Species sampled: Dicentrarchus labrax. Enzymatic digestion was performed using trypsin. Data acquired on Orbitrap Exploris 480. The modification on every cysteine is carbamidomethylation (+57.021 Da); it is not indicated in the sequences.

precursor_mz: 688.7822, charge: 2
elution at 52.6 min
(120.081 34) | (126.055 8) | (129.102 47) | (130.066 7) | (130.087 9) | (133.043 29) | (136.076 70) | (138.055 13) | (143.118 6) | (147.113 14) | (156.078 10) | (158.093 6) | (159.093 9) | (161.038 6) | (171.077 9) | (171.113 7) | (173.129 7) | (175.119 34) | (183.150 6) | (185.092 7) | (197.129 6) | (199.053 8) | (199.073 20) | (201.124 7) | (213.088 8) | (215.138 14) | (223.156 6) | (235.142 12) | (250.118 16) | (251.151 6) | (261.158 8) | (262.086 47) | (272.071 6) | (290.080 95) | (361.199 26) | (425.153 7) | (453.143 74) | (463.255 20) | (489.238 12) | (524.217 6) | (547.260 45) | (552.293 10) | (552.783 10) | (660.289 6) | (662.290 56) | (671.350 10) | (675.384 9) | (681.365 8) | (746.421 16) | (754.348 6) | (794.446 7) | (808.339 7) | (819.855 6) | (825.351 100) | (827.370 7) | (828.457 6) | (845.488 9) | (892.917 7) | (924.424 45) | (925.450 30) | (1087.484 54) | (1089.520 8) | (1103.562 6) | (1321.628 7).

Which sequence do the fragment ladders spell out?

A precursor at m/z 688.7822 with charge 2+ means a neutral mass of 1375.550 Da.

With water plus a proton (19.018) as the starting point, the y ladder from the C-terminus reads:
y1 175.119: +156.101 = R
y2 361.199: +186.080 = W
y(n) 547.260: +186.061 = a gap (could be W, or A + D, or E + G, in either order)
y(n) 662.290: +115.030 = a gap consistent with D
y(n) 825.351: +163.061 = Y
y(n) 924.424: +99.073 = V
y(n) 1087.484: +163.060 = Y
How far from the last y ion to MH+? 289.07 = a gap (could be C(+57.02) + E, in either order)

Beginning at a proton (1.007), read the b ions from the N-terminus:
b2 290.080: +289.073 = a gap (could be C(+57.02) + E, in either order)
b3 453.143: +163.063 = Y

That gives [289.073 Da]YVY[115.030 Da][186.061 Da]WR; these steps do not settle the rest.

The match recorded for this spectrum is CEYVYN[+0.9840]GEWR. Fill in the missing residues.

C[+57.0215]E accounts for the 289.073 gap (calc. 289.073).
N[+0.9840] accounts for the 115.030 gap (calc. 115.027).
GE accounts for the 186.061 gap (calc. 186.064).
Its calculated mass is 1375.550 Da, and the precursor gives 1375.550.

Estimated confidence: 99%
Identified fragments: 133.04 [a(1)] | 136.08 [immonium Y] | 158.09 [y(1)-NH3] | 159.09 [immonium W] | 175.12 [y(1)] | 262.09 [a(2)] | 272.07 [b(2)-H2O] | 290.08 [b(2)] | 361.20 [y(2)] | 425.15 [a(3)] | 453.14 [b(3)] | 547.26 [y(4)] | 662.29 [y(5)] | 825.35 [y(6)] | 924.42 [y(7)] | 1087.48 [y(8)]